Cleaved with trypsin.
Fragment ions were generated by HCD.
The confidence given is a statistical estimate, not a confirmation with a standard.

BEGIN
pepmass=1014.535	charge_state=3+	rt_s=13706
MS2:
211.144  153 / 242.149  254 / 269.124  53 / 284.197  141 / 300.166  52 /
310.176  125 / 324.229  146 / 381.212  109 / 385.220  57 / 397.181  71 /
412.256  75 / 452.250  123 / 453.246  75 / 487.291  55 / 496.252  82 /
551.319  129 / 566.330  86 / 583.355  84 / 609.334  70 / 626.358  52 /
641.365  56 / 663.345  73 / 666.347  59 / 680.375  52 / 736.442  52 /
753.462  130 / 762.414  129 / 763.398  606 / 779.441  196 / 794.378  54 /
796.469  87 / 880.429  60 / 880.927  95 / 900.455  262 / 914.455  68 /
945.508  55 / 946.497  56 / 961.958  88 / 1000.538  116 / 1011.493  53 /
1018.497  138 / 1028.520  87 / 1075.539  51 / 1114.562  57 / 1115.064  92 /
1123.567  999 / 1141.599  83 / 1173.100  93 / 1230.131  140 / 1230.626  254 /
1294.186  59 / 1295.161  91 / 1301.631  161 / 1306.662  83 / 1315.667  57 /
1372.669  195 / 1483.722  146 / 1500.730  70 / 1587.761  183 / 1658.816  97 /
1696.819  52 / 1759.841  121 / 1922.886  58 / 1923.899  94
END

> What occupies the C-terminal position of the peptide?
K (lysine).

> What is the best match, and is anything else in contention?
GILQK(carb)NVPILYTASQAC(cam)LQHPDVAAYK
ID confidence: 90%
Other contenders: (carb)-GILQKNVPILYTASQAC(cam)LQHPDVAAYK (5%)
Localization is not certain.

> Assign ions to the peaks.
  211.14 internal-PI
  242.15 internal-LQ
  284.20 b3
  300.17 internal-QK(carb)
  310.18 y2
  324.23 internal-PIL
  381.21 y3
  385.22 internal-K(carb)NV
  412.26 b4
  452.25 y4
  487.29 internal-PILY
  551.32 y5
  566.33 b5-NH3
  583.36 b5
  666.35 y6
  680.38 b6-NH3
  763.40 y7
  779.44 b7-NH3
  794.38 y14++
  796.47 b7
  880.43 y16++
  880.93 y16++ isotope
  900.46 y8
  961.96 y17++
  1011.49 y9-NH3
  1018.50 y18++
  1028.52 y9
  1114.56 y20-H2O++
  1115.06 y20-NH3++
  1123.57 y20++
  1141.60 y10
  1173.10 y21++
  1230.13 y22++
  1230.63 y22++ isotope
  1301.63 y11
  1306.66 y23-H2O++
  1315.67 y23++
  1372.67 y12
  1500.73 y13
  1587.76 y14
  1759.84 y16

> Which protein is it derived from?
Catenin alpha-1 (CTNNA1, P35221), residues 212 to 238.

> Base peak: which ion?
m/z 1123.567 represents y20++, namely the last 20 residues (PILYTASQACLQHPDVAAYK), charge 2+.

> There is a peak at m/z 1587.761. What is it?
The peak at m/z 1587.761 belongs to y14, i.e. the last 14 residues (SQACLQHPDVAAYK), charge 1+.

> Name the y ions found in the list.
y2, y3, y4, y5, y6, y7, y8, y9, y10, y11, y12, y13, y14, y16, y17, y18, y20, y21, y22 and y23.